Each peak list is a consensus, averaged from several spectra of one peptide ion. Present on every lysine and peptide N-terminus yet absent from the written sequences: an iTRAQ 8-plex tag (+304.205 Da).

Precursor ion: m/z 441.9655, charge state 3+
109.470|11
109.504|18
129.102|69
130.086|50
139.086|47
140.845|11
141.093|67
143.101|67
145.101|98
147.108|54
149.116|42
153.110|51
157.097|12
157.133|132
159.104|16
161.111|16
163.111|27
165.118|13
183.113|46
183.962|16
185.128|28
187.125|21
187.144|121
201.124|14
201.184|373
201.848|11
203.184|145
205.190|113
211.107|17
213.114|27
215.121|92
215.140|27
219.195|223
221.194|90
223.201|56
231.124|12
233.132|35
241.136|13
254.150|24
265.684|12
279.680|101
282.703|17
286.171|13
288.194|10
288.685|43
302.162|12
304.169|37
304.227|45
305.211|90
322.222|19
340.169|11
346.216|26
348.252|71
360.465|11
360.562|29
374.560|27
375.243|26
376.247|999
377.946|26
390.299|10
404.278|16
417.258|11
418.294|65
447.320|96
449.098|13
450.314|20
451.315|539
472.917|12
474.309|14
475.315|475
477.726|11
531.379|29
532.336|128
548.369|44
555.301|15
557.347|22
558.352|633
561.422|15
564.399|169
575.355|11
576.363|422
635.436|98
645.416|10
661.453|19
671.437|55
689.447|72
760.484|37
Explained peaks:
m/z 451.315: y1 +K
m/z 564.399: y2 +L
m/z 282.703: y2++
m/z 635.436: y3 +A
m/z 376.247: b1 +A
m/z 475.315: b2 +V
m/z 576.363: b3 +T
m/z 689.447: b4 +I
m/z 760.484: b5 +A
m/z 558.352: b3-H2O
m/z 671.437: b4-H2O
m/z 348.252: a1
m/z 447.320: a2
m/z 548.369: a3
m/z 661.453: a4
m/z 157.133: IA-CO internal
m/z 183.113: VT-H2O internal
m/z 185.128: IA internal
m/z 187.144: TI-CO internal
m/z 201.124: VT internal
m/z 215.140: TI internal
m/z 286.171: TIA internal
m/z 305.211: cleaved tag
Putative IDs:
#1 AVTIALK: 0.99
Modified residues: only the fixed ones; Theoretical neutral mass: 1322.8747 Da; Share of listed intensity explained: 60%; Bonds covered: 6 of 6; Organism: Arabidopsis thaliana

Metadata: The sample was prepared from Arabidopsis thaliana. Fragmentation technique: HCD.